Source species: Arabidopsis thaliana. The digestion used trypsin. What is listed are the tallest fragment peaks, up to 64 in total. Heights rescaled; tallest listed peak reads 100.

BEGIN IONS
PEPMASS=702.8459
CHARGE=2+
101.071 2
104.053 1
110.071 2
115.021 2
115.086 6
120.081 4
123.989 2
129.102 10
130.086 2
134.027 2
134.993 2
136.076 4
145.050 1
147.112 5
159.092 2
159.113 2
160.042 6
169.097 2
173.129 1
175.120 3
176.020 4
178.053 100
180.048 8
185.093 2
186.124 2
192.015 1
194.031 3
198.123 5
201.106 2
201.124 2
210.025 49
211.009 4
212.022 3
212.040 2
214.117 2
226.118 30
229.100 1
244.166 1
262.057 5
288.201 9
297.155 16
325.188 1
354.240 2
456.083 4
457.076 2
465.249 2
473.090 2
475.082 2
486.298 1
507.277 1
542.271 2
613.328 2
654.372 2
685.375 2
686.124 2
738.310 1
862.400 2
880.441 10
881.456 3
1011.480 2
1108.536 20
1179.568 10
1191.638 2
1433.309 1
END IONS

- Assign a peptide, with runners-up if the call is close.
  {"PQAPMPEFSSSVK": "99%"}

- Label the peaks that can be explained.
  * 147.112 = y1
* 507.277 = y5
* 880.441 = y8
* 1011.480 = y9
* 1108.536 = y10
* 1179.568 = y11
* 226.118 = b2
* 297.155 = b3
* 129.102 = y1-18
* 130.086 = y1-17
* 198.123 = a2
* 101.071 = Imm-Q
* 104.053 = Imm-M
* 120.081 = Imm-F

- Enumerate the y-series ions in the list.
  y1, y5, y8, y9, y10 and y11.

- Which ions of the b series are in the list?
  b2 and b3.